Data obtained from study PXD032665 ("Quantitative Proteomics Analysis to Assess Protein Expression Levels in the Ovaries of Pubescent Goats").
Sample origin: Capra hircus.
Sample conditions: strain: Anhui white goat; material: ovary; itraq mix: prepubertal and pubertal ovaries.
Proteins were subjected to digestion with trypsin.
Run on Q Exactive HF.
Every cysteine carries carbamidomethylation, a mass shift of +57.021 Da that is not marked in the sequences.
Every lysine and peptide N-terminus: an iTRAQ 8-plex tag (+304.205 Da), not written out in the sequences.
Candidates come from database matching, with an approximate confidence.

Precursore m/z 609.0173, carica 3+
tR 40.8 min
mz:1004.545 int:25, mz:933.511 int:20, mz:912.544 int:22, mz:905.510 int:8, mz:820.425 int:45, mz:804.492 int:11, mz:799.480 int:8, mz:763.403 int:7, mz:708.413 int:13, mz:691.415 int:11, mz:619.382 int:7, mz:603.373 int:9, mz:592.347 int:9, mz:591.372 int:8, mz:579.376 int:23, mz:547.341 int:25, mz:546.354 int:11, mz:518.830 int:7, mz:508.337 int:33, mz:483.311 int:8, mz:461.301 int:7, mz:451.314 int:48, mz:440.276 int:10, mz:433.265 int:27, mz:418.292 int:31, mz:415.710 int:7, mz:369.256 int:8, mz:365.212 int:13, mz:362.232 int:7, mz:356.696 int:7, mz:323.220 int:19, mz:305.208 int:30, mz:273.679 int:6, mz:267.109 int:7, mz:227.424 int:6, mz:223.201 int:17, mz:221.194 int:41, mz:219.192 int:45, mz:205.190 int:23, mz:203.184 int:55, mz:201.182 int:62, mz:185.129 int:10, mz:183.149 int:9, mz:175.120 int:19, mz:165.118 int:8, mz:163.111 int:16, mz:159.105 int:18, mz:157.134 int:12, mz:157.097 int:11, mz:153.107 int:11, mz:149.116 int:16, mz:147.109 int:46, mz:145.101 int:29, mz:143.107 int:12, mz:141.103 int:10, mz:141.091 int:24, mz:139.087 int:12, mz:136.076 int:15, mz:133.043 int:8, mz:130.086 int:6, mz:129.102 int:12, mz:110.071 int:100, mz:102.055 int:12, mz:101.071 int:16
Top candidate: QLGCGLALEAGK, probability 0.99
PTMs: only the fixed ones; Precursor mass error: -4.8 ppm; Intensity explained: 28%; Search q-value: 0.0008
Annotation:
451.314	y1
820.425	b5
508.337	y2
305.208	intact tag
433.265	b1
1004.545	b7
579.376	y3
933.511	b6
101.071	Imm-Q
708.413	y4
102.055	Imm-E
546.354	b2
603.373	b3
905.510	a6
133.043	Imm-C(cam)
763.403	b4